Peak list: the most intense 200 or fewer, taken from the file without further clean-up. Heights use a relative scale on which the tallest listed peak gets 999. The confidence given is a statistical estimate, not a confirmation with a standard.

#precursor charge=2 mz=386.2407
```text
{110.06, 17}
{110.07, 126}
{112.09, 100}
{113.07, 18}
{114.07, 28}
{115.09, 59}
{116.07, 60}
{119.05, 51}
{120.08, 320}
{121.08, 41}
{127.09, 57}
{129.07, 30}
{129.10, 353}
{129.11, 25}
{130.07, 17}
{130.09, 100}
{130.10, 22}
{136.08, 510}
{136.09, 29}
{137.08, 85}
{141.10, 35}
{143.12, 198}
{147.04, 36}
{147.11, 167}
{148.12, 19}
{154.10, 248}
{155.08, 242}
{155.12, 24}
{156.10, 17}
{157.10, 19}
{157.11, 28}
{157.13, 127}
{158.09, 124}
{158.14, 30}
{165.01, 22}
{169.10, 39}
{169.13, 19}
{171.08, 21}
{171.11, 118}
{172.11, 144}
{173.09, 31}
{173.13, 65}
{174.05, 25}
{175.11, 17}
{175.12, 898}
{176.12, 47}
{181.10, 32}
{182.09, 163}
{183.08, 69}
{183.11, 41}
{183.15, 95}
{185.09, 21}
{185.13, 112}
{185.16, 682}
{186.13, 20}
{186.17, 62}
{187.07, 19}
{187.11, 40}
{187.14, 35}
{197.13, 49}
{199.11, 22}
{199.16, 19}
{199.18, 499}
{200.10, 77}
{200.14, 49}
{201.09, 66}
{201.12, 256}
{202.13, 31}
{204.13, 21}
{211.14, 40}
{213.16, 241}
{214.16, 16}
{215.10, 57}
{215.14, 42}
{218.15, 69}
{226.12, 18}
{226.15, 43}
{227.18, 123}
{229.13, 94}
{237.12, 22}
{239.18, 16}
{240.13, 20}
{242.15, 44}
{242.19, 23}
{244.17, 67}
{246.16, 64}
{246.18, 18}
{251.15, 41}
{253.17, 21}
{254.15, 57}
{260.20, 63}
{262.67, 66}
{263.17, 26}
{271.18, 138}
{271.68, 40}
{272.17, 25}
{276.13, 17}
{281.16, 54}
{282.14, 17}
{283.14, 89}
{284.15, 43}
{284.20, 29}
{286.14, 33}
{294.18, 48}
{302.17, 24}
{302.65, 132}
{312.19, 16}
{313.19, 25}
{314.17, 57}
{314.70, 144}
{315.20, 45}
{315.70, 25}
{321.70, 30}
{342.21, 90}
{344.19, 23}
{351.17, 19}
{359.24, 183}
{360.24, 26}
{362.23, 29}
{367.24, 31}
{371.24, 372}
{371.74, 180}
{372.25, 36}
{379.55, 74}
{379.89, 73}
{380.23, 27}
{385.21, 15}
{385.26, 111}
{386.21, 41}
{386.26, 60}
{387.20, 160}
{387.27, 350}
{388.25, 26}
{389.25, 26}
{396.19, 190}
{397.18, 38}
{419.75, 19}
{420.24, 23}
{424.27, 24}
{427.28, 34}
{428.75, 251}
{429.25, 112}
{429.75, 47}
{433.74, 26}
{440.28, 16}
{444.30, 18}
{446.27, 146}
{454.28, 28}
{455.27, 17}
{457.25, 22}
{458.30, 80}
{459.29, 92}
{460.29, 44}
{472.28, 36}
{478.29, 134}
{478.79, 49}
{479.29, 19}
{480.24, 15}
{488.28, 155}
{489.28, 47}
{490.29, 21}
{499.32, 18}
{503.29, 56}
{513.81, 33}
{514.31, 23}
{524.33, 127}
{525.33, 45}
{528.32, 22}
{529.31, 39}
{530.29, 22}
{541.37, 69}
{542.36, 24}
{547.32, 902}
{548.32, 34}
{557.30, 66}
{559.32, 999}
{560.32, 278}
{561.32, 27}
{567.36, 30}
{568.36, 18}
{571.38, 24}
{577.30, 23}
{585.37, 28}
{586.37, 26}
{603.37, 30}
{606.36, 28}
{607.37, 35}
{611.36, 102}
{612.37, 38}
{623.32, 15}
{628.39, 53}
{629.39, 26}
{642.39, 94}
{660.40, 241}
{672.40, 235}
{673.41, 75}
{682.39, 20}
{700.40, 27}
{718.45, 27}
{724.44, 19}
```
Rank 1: VLAELAR
Confidence: 98%
Modifications: none | Elemental formula: C34H62N10O10 | Calculated monoisotopic mass: 770.4650 Da | Error: +2.3 ppm | Explained intensity: 27% | Backbone bonds with an ion: 6 of 6 | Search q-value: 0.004 | From protein: Geranylgeranyl pyrophosphate synthase (LOC100834501, I1ICG2) | Protein's organism: Brachypodium distachyon
Peak labels:
559.32 y(5)
175.12 y(1)
185.16 a(2)
560.32 y(5) 13C
213.16 b(2)
672.40 y(6)
359.24 y(3)
488.28 y(4)
158.09 y(1)-NH3
112.09 imm R-NH3
229.13 y(2)-NH3
342.21 y(3)-NH3
673.41 y(6) 13C
246.16 y(2)
186.17 a(2) 13C
314.17 int(LAE)
176.12 y(1) 13C
489.28 y(4) 13C
284.20 b(3)
157.11 y(1)-H2O
561.32 y(5) 13C2
360.24 y(3) 13C
129.11 imm R
490.29 y(4) 13C2
214.16 b(2) 13C
385.21 int(AELA)

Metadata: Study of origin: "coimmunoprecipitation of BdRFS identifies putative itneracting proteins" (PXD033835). Organism of origin: Brachypodium distachyon. Sample conditions: material: leaf; health: healthy; extract: co-immunoprecipitation eluate, in-gel trypsin digest. The peptides come from proteins digested with trypsin. Fragment spectra were generated by HCD and measured on Q Exactive HF.